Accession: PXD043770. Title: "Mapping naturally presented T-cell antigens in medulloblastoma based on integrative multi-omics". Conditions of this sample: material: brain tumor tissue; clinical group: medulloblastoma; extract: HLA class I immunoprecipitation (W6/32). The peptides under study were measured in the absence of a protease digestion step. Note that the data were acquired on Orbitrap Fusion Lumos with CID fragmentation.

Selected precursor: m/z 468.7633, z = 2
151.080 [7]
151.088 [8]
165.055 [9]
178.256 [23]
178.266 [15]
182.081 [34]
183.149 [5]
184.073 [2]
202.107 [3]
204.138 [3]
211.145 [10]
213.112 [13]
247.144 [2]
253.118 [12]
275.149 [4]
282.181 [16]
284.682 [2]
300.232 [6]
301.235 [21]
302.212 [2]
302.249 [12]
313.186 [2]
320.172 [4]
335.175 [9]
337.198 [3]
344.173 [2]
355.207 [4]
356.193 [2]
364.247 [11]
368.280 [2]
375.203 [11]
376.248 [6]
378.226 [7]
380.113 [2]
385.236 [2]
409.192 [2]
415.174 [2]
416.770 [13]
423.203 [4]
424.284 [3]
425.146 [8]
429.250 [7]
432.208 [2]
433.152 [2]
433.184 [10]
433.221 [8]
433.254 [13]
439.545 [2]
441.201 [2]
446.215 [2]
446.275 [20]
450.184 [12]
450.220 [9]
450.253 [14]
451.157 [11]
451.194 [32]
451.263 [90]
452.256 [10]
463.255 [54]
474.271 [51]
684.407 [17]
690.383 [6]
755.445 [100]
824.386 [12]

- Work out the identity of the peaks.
  y1 182.081, y2 253.118, y4 463.255, y7 690.383, b2 247.144, b5 474.271, b7 684.407, b8 755.445, a5 446.275, int(PLA) 282.181

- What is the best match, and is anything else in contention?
  FVGGLPLAY, probability 99%

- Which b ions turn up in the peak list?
  b2, b5, b7 and b8.